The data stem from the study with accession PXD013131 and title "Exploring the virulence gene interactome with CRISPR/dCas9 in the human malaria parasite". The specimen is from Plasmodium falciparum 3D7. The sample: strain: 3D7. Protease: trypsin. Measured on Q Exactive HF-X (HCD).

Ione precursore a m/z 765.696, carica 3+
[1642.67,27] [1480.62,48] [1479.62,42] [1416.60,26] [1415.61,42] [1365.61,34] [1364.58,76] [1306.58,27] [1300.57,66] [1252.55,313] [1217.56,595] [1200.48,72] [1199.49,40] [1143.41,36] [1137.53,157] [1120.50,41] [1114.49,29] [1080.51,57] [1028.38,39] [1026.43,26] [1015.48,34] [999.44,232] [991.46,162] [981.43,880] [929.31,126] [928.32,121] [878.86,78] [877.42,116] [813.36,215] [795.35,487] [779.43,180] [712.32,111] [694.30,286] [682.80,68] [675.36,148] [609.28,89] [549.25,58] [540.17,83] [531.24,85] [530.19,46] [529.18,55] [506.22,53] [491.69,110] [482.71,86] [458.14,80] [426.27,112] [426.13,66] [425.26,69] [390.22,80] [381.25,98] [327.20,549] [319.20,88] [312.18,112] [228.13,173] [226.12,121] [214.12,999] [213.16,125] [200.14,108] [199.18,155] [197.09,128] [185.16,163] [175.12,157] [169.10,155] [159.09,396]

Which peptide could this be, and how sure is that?
VNIVINYDM[Oxidation]PENSDSYLHR
Posterior probability: 0.99

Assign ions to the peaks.
- 175.12: y1+
- 197.09: b2-NH3+
- 214.12: b2+
- 312.18: y2+
- 327.20: b3+
- 425.26: y3+
- 426.13: internal-YDM[Oxidation]
- 426.27: b4+
- 506.22: internal-INYD
- 540.17: internal-NYDM[Oxidation]
- 609.28: y10++
- 675.36: y5+
- 682.80: y11++
- 877.42: y7+
- 878.86: y14++
- 991.46: y8+
- 1120.50: y9+
- 1217.56: y10+
- 1364.58: y11+
- 1415.61: y12-CH4SO+
- 1479.62: y12+
- 1480.62: y12+ isotope
- 1642.67: y13+